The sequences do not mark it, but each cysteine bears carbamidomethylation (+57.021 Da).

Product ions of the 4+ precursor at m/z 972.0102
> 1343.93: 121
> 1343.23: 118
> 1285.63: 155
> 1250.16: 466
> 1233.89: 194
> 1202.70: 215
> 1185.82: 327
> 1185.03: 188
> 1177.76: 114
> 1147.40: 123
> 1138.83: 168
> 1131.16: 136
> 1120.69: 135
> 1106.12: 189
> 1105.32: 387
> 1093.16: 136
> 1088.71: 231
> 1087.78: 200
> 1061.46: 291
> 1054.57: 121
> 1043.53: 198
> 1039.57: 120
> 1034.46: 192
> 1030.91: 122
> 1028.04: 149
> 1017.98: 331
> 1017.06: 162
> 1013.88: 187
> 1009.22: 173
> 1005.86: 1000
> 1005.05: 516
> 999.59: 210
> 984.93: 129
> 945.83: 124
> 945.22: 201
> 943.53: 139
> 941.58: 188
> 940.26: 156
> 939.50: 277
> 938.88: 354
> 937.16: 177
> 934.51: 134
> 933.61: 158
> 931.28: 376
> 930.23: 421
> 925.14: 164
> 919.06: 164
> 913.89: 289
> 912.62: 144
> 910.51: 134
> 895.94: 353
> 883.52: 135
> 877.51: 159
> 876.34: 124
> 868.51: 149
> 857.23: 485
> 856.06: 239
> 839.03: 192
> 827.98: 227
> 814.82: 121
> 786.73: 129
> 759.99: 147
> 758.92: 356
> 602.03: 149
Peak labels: 883.52 [y8], 1005.05 [y19++], 1105.32 [y21++ +SL], 1250.16 [y23++ +EC], 857.23 [y24+++ +A], 1202.70 [b10], 602.03 [b10++], 758.92 [b14++], 839.03 [b15++ +C], 938.88 [b17++ +SL]
Matches: {"TPELRDDDFLGGAECSLGQIVSSQVLTLPLMLKPGK": "good, 90%"}
Mods: only the fixed ones
Intensity explained: 23%
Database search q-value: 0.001
Protein: Copine-1 (CPNE1, Q99829)
Species: Homo sapiens
Stretches of unproven order: T1-L10, S16-L17, G18-L28, P29-K36

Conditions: The biological material was derived from Homo sapiens. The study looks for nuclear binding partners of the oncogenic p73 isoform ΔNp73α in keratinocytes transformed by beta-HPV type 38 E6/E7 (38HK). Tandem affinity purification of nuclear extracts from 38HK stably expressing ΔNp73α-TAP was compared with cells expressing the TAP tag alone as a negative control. Recorded for this sample: strain: 38HK (HPV38 E6/E7-transformed keratinocytes); material: nuclear protein extract; extract: tandem affinity purification (IgG then calmodulin). Protein digestion was performed with trypsin. Instrument and fragmentation method: LTQ Orbitrap Elite, CID. Fragment tolerance: 0.5 m/z.